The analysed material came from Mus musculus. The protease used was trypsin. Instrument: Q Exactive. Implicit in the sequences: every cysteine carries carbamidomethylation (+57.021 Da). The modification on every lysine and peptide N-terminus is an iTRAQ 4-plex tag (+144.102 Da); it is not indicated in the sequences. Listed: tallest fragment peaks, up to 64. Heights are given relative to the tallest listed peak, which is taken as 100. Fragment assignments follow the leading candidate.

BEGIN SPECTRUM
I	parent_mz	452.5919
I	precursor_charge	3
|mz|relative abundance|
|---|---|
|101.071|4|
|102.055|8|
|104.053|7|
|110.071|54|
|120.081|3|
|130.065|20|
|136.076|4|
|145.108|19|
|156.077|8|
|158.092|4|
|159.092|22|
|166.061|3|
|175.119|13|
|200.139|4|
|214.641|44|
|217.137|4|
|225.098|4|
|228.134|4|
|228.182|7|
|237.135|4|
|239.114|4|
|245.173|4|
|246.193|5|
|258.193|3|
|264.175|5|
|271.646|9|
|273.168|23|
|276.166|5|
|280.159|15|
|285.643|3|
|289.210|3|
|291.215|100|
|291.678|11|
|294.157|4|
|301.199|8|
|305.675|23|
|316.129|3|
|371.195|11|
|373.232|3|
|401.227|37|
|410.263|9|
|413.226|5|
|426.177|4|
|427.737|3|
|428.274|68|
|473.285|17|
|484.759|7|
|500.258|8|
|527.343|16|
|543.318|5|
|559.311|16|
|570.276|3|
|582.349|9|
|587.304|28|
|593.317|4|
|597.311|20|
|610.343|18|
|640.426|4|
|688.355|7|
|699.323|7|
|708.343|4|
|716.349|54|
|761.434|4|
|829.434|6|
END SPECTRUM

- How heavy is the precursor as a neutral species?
  From (m/z − 1.00728) × 3 we get 1354.754 Da.

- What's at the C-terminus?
  Lysine [K].

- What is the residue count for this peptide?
  It has 8 residues.

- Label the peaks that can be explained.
  y1 at 291.215; y2 at 428.274; y2++ at 214.641; y3 at 527.343; y3++ at 264.175; y4 at 640.426; b1 at 273.168; b2 at 401.227; b3 at 587.304; b4 at 716.349; b5 at 829.434; y2-H2O at 410.263; b3-NH3 at 570.276; b4-NH3 at 699.323; a1 at 245.173; a2 at 373.232; a3 at 559.311; a4 at 688.355; internal VH at 237.135; internal WE at 316.129; immonium Q at 101.071; immonium E at 102.055; immonium H at 110.071; immonium W at 159.092; whole tag at 145.108

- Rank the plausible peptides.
  QQWEIVHK
Assignment confidence: very strong